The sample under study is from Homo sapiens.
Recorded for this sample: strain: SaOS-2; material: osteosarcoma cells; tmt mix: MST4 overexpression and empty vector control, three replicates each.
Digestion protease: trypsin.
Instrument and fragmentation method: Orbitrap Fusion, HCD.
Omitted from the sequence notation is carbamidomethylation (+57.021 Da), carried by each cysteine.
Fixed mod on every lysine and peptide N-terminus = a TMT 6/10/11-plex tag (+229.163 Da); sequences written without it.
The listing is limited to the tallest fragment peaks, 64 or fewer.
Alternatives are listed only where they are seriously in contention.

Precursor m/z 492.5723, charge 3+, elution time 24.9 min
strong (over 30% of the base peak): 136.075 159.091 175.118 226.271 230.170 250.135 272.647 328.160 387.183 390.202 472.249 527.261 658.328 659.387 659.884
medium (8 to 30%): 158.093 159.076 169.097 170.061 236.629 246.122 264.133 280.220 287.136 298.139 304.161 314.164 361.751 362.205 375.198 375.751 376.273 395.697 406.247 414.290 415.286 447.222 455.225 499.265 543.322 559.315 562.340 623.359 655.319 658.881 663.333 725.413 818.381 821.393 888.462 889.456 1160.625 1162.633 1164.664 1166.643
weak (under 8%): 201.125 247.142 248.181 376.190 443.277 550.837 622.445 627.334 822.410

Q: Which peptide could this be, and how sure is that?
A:
#1 CHQYWPAER	99%

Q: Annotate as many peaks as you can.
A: 175.118 y1, 304.161 y2, 375.198 y3, 472.249 y4, 236.629 y4 2+, 658.328 y5, 821.393 y6, 390.202 b1, 527.261 b2, 264.133 b2 2+, 655.319 b3, 328.160 b3 2+, 818.381 b4, 158.093 y1-NH3, 287.136 y2-NH3, 455.225 y4-NH3, 362.205 a1, 499.265 a2, 169.097 internal PA, 298.139 internal PAE, 136.075 Imm-Y, 159.091 Imm-W, 230.170 tag ion

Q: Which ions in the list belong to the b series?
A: b1, b2, b3 and b4.

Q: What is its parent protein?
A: Receptor-type tyrosine-protein phosphatase S (PTPRS, Q13332), residues 1790 to 1798; it is shared, with other genes numbering 2.

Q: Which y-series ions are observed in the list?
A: y1, y2, y3, y4, y5 and y6.